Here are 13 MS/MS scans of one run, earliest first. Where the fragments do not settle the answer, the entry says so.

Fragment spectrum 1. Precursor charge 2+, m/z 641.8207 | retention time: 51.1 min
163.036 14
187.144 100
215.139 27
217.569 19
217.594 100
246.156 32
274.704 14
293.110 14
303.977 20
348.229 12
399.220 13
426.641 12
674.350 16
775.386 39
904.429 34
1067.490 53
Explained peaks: 246.156: y2+ +AR, 674.350: y6+, 775.386: y7+ +T, 904.429: y8+ +E, 1067.490: y9+ +Y, 215.139: b2+ +TL, 187.144: a2+, 293.110: int. YE
What it could be:
#1 TLYETELADAR as its M+1 isotope - very high
Explained intensity: 61%; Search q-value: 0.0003; Protein: Lamin-B1 isoform X1 (lmnb1, A0AC58GIK1)

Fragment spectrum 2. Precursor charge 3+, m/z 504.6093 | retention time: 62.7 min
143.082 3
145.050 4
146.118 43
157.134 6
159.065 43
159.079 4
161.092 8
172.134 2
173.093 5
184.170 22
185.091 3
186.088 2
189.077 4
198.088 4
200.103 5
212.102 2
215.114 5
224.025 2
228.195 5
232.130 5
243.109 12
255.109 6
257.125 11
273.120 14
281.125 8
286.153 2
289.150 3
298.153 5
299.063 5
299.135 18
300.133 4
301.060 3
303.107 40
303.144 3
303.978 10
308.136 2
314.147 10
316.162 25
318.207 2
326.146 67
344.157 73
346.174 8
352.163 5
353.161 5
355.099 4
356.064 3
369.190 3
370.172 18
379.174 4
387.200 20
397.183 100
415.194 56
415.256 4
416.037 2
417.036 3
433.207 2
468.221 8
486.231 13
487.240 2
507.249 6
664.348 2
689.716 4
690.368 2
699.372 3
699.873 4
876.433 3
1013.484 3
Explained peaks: 690.368: y6+, 876.433: y8+ +EG, 1013.484: y9+ +H, 507.249: y9++, 699.372: y13++, 157.134: a2+, 699.873: y13++ 13C
What it could be:
#1 LASLLHEGVDTLDK as its M+1 isotope - very low

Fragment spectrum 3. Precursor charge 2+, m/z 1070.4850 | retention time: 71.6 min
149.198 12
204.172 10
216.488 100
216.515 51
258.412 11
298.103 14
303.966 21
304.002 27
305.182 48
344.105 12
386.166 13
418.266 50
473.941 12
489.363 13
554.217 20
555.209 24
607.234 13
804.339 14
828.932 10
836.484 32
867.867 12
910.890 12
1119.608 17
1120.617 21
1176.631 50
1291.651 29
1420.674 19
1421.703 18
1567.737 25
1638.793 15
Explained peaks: 305.182: y3+ +SAK, 418.266: y4+ +L, 836.484: y8+, 1119.608: y11+ +PGE, 1176.631: y12+ +G, 1291.651: y13+ +D, 1420.674: y14+ +E, 1567.737: y15+ +M[Oxidation], 1638.793: y16+ +A, 298.103: b3-H2O+, 554.217: b6-H2O+, 555.209: b6-NH3+, 1120.617: y11+ 13C
What it could be:
#1 EADANAM[Oxidation]EDGPGEGFTILSAK as its M+1 isotope - high
Explained intensity: 50%; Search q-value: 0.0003; Protein: Core histone macro-H2A.2 isoform X1 (macroh2a2, A0AC58H129)

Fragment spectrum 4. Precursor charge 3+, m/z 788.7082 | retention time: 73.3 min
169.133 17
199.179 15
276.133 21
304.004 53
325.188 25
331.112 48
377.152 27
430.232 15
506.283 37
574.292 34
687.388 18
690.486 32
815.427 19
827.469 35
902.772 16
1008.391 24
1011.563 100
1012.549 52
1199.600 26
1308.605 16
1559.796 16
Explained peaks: 574.292: y5+, 687.388: y6+ +L, 815.427: y7+ +Q, 1011.563: y9+ +PV, 506.283: y9++, 1199.600: y11+ +GM, 377.152: b3+ +NDF, 276.133: int. FQ, 325.188: int. PVQ
What it could be:
#1 NDFQSGPASM[Oxidation]IGMPVQLGNQQK as its M+1 isotope - moderate
#2 NDFQSGPASMIGM[Oxidation]PVQLGNQQK as its M+1 isotope - very low
The peaks do not settle the modification site.
Protein: Microtubule-associated protein (map4l, E7FBI2)

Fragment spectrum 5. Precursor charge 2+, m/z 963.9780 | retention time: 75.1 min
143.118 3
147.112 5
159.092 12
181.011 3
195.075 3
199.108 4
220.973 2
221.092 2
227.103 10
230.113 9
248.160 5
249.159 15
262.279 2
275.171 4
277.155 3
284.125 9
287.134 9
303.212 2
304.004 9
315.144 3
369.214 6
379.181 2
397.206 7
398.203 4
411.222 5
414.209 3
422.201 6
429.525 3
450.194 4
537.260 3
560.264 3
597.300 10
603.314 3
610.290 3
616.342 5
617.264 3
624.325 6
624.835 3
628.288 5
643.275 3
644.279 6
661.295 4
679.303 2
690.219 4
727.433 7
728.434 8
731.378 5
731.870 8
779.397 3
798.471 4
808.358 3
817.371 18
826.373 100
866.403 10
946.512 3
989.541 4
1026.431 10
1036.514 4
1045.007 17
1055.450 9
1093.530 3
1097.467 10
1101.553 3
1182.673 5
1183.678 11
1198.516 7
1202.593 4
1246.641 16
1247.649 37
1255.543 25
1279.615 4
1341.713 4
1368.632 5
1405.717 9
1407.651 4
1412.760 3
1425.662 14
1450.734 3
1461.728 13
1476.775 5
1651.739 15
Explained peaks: 147.112: y1+ +K, 275.171: y2+ +Q, 727.433: y6+, 798.471: y7+ +A, 1246.641: y11+, 230.113: b2+ +TQ, 287.134: b3+ +G, 450.194: b4+ +Y, 679.303: b7+ +AGT, 1198.516: b12+, 661.295: b7-H2O+, 422.201: a4+, 728.434: y6+ 13C, 1247.649: y11+ 13C
What it could be:
#1 TQGYAGTPGFM[Oxidation]APELLQK as its M+2 isotope - moderate

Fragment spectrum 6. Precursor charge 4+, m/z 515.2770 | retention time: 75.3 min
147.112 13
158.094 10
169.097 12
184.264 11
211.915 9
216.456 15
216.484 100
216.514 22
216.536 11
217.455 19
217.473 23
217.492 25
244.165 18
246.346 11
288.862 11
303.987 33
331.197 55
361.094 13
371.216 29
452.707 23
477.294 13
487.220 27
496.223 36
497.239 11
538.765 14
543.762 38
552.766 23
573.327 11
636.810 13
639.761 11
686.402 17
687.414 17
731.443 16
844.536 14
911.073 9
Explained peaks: 147.112: y1+ +K, 331.197: y3+ +PS, 573.327: y5+ +EI, 686.402: y6+ +L, 452.707: b8++, 496.223: b9++ +S, 552.766: b10++ +I, 636.810: b12++ +PA, 487.220: b9-H2O++, 543.762: b10-H2O++
What it could be:
#1 HAIDAHMQSIPAVLEIPSK as its M+1 isotope - high
Explained intensity: 35%; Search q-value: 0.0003; Protein: V-type proton ATPase subunit F (atp6v1f, Q6DRK0)

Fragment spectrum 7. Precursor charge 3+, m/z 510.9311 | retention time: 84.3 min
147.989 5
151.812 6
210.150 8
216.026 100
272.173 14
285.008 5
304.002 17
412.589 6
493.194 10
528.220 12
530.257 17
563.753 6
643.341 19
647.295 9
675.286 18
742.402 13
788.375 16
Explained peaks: 272.173: y2+ +PR, 530.257: y4+ +EE, 643.341: y5+ +L, 742.402: y6+ +V, 528.220: b4+, 675.286: b5+ +F, 788.375: b6+ +I, 647.295: a5+
What it could be:
#1 HENFFIVLEEPR as its M+1 isotope - very high
Explained intensity: 42%; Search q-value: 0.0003; Protein: Sodium/calcium exchanger 2b isoform X1 (slc8a2b, A0A8M3AIS0)

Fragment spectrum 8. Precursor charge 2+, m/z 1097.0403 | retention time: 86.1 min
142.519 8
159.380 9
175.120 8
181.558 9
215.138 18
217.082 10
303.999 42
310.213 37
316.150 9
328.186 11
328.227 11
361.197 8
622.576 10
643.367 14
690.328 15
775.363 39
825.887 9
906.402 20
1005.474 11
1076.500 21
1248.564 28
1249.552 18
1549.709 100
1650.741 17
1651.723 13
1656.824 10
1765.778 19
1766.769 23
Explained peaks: 175.120: y1+ +R, 361.197: y2+ +W, 906.402: y7+, 1005.474: y8+ +V, 1076.500: y9+ +A, 1248.564: y11+ +GD, 1549.709: y14+ +PGF, 775.363: y14++, 1650.741: y15+ +T, 825.887: y15++, 1765.778: y16+ +D, 215.138: b2+ +LT, 328.227: b3+ +I, 643.367: b6+ +VDT, 310.213: b3-H2O+, 217.082: int. DT, 316.150: int. VDT, 328.186: int. IVD, 1766.769: y16+ 13C
What it could be:
#1 LTIVDTPGFGDAVNNTESWR as its M+1 isotope - very high
Explained intensity: 76%; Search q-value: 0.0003

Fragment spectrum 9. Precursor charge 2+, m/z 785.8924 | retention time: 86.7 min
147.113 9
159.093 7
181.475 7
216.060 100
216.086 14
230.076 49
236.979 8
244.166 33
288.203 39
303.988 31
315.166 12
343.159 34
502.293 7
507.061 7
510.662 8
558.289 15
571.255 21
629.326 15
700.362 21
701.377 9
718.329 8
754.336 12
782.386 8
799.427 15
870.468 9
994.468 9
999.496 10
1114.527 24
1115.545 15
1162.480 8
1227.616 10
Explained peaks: 147.113: y1+ +K, 244.166: y2+ +P, 558.289: y6+, 629.326: y7+ +A, 700.362: y8+ +A, 799.427: y9+ +V, 870.468: y10+ +A, 999.496: y11+ +E, 1114.527: y12+ +D, 1227.616: y13+ +L, 230.076: b2+ +DN, 343.159: b3+ +L, 754.336: b7-NH3+, 994.468: b10-H2O+, 315.166: a3+
What it could be:
#1 DNLLDEAVAAAGADPK as its M+1 isotope - very high
Explained intensity: 48%; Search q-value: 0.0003; Protein: Cyclic nucleotide-gated channel cone photoreceptor subunit alpha isoform X1 (cnga3a, A0A8M2BDH8)

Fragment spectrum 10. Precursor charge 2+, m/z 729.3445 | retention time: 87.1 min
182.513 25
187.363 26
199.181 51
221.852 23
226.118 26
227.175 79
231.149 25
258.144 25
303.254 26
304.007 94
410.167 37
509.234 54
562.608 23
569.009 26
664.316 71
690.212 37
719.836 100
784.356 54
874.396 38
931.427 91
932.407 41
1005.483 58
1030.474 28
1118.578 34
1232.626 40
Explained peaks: 784.356: y6+, 931.427: y7+ +F, 1030.474: y8+ +V, 226.118: b2+ +QP, 258.144: y2-H2O+, 410.167: b4-NH3+, 509.234: b5-NH3+, 719.836: parent-H2O++
What it could be:
#1 QPSNVFETMFEK as its M+1 isotope - high
Explained intensity: 37%; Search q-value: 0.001; Protein: Glutathione S-transferase kappa 1 (gstk1, A0AB32T2G0)

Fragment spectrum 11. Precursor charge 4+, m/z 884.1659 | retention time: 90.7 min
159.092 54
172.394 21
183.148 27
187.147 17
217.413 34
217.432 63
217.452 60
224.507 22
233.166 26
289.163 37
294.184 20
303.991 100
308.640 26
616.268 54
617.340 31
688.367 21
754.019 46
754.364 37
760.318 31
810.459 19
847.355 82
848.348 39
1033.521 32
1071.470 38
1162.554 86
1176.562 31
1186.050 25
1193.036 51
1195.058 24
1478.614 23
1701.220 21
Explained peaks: 289.163: y2+ +NR, 616.268: y5+ +PDD, 308.640: y5++, 760.318: y7+ +GS, 847.355: y8+ +S, 1478.614: y13+, 1033.521: b9+, 1162.554: b10+ +E, 1071.470: y19-NH3++, 159.092: immonium W
What it could be:
#1 GLLWHDDPVEPITNSSYKPSNWFSGSPDDNR as its M+3 isotope - low

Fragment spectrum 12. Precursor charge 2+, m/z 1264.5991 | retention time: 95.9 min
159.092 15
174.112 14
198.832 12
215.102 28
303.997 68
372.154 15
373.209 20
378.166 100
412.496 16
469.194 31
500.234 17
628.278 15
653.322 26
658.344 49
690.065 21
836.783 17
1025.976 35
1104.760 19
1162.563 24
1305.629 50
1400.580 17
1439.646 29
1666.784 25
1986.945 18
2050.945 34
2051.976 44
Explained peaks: 658.344: y6+, 1162.563: y11+, 1666.784: y15+, 2050.945: y19+, 1025.976: y19++, 215.102: b2+ +DV, 378.166: b3+ +Y, 500.234: int. PSSID
What it could be:
#1 DVYVPSSIDIFEAM[Oxidation]GQTPDDIAK as its M+1 isotope - high
Explained intensity: 41%; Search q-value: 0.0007; Protein: Retinol dehydrogenase 8 (rdh8a, Q6PC70)

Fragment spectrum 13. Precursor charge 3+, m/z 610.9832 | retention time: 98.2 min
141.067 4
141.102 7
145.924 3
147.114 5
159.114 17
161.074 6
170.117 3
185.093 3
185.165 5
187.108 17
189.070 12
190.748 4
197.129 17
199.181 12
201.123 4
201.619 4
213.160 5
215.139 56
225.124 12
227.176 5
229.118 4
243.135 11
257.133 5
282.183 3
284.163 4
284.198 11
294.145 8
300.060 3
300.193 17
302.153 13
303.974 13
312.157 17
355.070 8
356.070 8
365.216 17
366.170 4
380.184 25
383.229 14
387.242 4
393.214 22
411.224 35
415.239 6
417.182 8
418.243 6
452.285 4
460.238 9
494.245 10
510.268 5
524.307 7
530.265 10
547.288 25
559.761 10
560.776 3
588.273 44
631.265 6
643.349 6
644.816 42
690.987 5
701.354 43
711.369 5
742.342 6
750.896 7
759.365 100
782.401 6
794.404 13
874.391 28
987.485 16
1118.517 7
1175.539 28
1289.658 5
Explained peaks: 147.114: y1+ +K, 418.243: y3+ +RD, 547.288: y4+ +E, 759.365: y6+ +PD, 380.184: y6++, 874.391: y7+ +D, 987.485: y8+ +L, 494.245: y8++, 1118.517: y9+ +M, 559.761: y9++, 1175.539: y10+ +G, 588.273: y10++, 644.816: y11++ +L, 701.354: y12++ +L, 750.896: y13++ +V, 794.404: y14++ +S, 243.135: b2+ +EL, 530.265: y4-NH3+, 742.342: y6-NH3+, 225.124: b2-H2O+, 312.157: b3-H2O+, 411.224: b4-H2O+, 524.307: b5-H2O+, 215.139: a2+, 159.114: int. SV-CO, 161.074: int. GM-CO, 185.165: int. VL-CO, 187.108: int. SV, 189.070: int. GM, 199.181: int. LL-CO, 201.123: int. LS, 213.160: int. VL, 227.176: int. LL, 229.118: int. LD, 282.183: int. LSV-H2O, 284.198: int. LLG, 300.193: int. LSV, 302.153: int. LGM, 415.239: int. LLGM, 417.182: int. GMLD
What it could be:
#1 ELSVLLGMLDPDERDK as its M+1 isotope - very high
Explained intensity: 77%; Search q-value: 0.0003; Protein: Peroxiredoxin-6 (prdx6, Q6PBK9)

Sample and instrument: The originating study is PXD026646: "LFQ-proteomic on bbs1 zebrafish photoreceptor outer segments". The biological source of the sample is Danio rerio. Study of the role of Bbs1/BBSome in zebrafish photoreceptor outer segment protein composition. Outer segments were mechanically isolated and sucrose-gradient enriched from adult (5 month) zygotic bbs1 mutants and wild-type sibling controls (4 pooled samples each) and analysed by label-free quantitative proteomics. The sample: material: photoreceptor outer segments (retina); genotype: wild type sibling; time: adult, 5 months; extract: sucrose gradient enriched outer segments. The proteins underwent trypsin digestion. The spectra come from Q Exactive HF, and fragmentation was by HCD.